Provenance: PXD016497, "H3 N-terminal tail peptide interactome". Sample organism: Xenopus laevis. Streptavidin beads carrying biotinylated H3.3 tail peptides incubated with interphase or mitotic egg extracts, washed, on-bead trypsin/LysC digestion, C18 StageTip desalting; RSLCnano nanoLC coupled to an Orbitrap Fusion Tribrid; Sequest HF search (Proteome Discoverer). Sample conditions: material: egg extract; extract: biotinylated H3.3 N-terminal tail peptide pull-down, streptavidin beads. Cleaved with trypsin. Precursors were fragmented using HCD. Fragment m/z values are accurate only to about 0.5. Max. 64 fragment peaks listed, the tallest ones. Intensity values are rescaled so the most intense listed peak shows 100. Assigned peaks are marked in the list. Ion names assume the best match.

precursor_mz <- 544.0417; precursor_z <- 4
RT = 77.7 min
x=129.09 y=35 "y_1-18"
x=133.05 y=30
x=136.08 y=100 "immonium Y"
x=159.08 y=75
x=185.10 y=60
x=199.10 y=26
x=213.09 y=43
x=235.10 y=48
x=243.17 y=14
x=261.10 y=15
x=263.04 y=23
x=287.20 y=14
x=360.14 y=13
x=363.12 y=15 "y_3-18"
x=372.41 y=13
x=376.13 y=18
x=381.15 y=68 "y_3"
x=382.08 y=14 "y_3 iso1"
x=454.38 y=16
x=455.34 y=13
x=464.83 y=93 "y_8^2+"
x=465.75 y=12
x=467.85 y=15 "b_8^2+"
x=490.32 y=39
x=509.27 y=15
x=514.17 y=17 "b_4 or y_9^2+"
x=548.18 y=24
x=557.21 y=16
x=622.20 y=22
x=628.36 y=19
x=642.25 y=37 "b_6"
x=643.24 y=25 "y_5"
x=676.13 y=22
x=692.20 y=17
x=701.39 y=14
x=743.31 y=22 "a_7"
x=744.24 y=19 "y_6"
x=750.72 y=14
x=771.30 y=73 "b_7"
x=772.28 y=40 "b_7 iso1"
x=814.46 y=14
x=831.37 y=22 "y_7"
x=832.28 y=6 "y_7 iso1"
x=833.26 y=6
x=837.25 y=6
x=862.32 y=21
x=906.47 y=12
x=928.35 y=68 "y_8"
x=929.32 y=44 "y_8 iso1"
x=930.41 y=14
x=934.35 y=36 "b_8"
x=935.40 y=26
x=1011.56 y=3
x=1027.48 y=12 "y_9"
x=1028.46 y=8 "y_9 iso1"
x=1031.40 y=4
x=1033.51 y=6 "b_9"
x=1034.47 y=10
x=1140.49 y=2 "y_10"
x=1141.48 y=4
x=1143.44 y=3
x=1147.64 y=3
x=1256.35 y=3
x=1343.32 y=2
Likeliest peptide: FRLPAGEYVIVPSTFDPHK
Estimated confidence: 0.99
Modified residues: none
Precursor mass error: +0.4 ppm
Matched intensity: 50%